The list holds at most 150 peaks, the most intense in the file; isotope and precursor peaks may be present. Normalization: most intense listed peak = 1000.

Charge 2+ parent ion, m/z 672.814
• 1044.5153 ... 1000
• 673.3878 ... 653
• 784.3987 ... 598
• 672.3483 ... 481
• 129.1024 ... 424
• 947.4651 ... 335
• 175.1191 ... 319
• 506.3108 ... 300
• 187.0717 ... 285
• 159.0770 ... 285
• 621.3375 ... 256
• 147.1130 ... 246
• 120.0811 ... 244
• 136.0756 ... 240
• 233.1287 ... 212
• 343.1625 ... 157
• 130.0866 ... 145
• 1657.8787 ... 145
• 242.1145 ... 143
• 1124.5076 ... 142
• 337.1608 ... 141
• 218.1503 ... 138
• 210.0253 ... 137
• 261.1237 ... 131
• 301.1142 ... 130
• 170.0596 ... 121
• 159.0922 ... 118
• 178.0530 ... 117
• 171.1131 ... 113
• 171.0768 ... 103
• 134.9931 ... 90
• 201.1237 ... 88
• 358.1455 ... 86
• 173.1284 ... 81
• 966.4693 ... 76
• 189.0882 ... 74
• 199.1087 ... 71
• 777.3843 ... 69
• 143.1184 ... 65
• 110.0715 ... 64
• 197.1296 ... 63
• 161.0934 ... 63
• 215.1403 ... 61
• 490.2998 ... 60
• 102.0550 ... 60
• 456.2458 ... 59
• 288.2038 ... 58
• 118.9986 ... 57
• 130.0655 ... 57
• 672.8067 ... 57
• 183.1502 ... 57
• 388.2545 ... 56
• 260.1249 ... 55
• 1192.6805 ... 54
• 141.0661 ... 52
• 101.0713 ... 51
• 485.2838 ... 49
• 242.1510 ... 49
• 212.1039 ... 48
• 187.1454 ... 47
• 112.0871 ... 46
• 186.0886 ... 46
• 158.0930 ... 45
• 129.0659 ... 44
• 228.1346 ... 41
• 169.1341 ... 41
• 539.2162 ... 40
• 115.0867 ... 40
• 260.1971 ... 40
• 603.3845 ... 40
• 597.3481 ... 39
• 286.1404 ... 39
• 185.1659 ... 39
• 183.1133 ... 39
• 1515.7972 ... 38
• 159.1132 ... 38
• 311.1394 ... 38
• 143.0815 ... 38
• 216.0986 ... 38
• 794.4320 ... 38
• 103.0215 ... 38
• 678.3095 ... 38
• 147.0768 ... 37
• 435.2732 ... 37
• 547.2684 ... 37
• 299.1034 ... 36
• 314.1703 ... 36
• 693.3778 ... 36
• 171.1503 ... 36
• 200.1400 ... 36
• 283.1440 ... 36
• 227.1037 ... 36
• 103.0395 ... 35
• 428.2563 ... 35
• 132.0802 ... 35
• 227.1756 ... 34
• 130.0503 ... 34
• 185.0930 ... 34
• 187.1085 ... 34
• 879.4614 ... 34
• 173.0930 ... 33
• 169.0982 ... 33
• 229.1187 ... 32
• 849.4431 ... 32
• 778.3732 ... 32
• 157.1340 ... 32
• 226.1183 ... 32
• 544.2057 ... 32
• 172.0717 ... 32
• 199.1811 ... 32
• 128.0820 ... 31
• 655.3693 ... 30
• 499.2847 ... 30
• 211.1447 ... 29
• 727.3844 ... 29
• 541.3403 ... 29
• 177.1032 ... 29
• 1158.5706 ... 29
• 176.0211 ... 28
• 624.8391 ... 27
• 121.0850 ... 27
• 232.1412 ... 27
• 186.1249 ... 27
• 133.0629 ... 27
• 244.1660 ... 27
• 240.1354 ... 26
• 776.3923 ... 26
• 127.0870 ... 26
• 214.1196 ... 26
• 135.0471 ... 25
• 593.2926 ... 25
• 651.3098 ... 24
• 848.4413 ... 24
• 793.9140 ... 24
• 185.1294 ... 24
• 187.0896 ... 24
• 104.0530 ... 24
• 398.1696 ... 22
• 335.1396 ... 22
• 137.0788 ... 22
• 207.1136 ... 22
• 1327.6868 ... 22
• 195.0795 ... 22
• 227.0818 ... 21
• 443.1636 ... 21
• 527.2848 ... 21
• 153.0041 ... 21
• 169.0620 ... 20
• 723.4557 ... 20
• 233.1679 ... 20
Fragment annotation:
y1 +R	175.1191
y2 +I	288.2038
y3 +F	435.2732
y4 +A	506.3108
y5 +D	621.3375
y6 +Y	784.3987
y7 +Y	947.4651
y8 +P	1044.5153
y9 +N	1158.5706
b2 +DA	187.0717
b3 +N	301.1142
b4 +P	398.1696
y1-17	158.0930
b2-18	169.0620
b5-17	544.2057
a2	159.0770
internal-AN	186.0886
internal-NP	212.1039
internal-PY-28	233.1287
internal-PY	261.1237
internal-PYYD	539.2162
immonium R-17	112.0871
immonium F	120.0811
immonium Y	136.0756
immonium F+i	121.0850
immonium Y+i	137.0788
Best match: DANPYYDAFIR (prob. 99%)
Mods: none
Calculated mass: 1343.6146 Da
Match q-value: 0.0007
From protein: Leucine--tRNA ligase, cytoplasmic (CDC60, P26637)
Residues: 223-233
Precursor neutral mass: 1343.613 Da
Residues the ladder does not order: D1-A2

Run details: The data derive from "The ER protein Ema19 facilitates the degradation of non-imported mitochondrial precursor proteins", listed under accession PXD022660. Species listed for the study: Chlamydomonas reinhardtii and Saccharomyces cerevisiae. Yeast grown in full glucose medium, glass-bead lysis, GFP-Trap pull-down, on-bead trypsin digest, C18 stage tips; 30 cm C18 column, 90 min gradient, Q Exactive HF, data-dependent top15 HCD. Experimental condition: material: cell lysate; medium: full medium with 2% glucose; extract: GFP-Trap co-immunoprecipitation, on-bead tryptic digest. The digestion used trypsin. For these measurements the instrument was Q Exactive HF. The software merged each recognised isotope cluster into one peak at charge 1.